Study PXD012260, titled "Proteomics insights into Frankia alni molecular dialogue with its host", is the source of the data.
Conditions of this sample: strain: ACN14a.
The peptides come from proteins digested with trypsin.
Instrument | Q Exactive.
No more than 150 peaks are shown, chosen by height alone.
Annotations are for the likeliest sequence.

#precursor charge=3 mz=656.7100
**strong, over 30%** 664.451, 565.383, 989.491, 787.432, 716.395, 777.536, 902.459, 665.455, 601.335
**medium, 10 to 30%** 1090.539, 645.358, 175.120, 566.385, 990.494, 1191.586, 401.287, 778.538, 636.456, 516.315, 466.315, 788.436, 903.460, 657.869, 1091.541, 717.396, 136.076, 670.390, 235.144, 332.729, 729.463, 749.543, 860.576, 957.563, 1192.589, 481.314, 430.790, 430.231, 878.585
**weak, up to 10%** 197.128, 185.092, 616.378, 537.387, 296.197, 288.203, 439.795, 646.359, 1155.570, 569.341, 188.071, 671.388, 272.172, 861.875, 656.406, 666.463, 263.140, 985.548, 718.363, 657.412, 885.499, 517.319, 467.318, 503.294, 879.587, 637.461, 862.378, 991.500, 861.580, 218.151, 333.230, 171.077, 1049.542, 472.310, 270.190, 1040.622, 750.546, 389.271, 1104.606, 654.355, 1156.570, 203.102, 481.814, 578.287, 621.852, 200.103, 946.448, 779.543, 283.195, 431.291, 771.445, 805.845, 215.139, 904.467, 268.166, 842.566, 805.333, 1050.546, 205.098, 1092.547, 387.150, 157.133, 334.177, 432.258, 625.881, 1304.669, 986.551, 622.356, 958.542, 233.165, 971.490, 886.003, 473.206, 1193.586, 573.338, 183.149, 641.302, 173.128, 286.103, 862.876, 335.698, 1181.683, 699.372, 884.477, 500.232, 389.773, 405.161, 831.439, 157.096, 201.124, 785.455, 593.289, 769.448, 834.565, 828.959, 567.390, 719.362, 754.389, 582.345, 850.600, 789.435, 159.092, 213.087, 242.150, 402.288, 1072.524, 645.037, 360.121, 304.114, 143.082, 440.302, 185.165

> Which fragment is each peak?
- 175.120: y1+ +R
- 288.203: y2+ +L
- 401.287: y3+ +I
- 516.315: y4+ +D
- 645.358: y5+ +E
- 716.395: y6+ +A
- 787.432: y7+ +A
- 902.459: y8+ +D
- 989.491: y9+ +S
- 1090.539: y10+ +T
- 1191.586: y11+ +T
- 1304.669: y12+ +L
- 270.190: b2+ +RI
- 466.315: b4+ +PV
- 565.383: b5+ +V
- 283.195: b5++
- 664.451: b6+ +V
- 332.729: b6++
- 777.536: b7+ +L
- 389.271: b7++
- 878.585: b8+ +T
- 439.795: b8++
- 1181.683: b11+ +TSD
- 699.372: y6-NH3+
- 1072.524: y10-H2O+
- 860.576: b8-H2O+
- 430.790: b8-H2O++
- 481.314: b9-H2O++
- 582.345: b11-H2O++
- 537.387: a5+
- 636.456: a6+
- 749.543: a7+
- 143.082: AA internal
- 185.092: TT-H2O internal
- 197.128: PV internal
- 203.102: TT internal
- 215.139: LT internal
- 286.103: TSD-H2O internal
- 296.197: PVV internal
- 304.114: TSD internal
- 387.150: DAAE internal
- 405.161: TTSD internal
- 333.230: b6++ M+1
- 389.773: b7++ M+1
- 402.288: y3+ M+1
- 431.291: b8-H2O++ M+1
- 467.318: b4+ M+1
- 481.814: b9-H2O++ M+1
- 517.319: y4+ M+1
- 566.385: b5+ M+1
- 567.390: b5+ M+2
- 637.461: a6+ M+1
- 646.359: y5+ M+1
- 665.455: b6+ M+1
- 666.463: b6+ M+2
- 717.396: y6+ M+1
- 750.546: a7+ M+1
- 778.538: b7+ M+1
- 779.543: b7+ M+2
- 788.436: y7+ M+1
- 789.435: y7+ M+2
- 861.580: b8-H2O+ M+1
- 879.587: b8+ M+1
- 903.460: y8+ M+1
- 904.467: y8+ M+2
- 990.494: y9+ M+1
- 991.500: y9+ M+2
- 1091.541: y10+ M+1
- 1092.547: y10+ M+2
- 1192.589: y11+ M+1
- 1193.586: y11+ M+2

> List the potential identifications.
1. RIPVVVLTTSDAAEDILR (confidence 99%)

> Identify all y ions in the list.
y1, y2, y3, y4, y5, y6, y7, y8, y9, y10, y11 and y12.

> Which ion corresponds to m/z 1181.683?
m/z 1181.683 corresponds to b11+, i.e. the first 11 residues (RIPVVVLTTSD), charge 1+.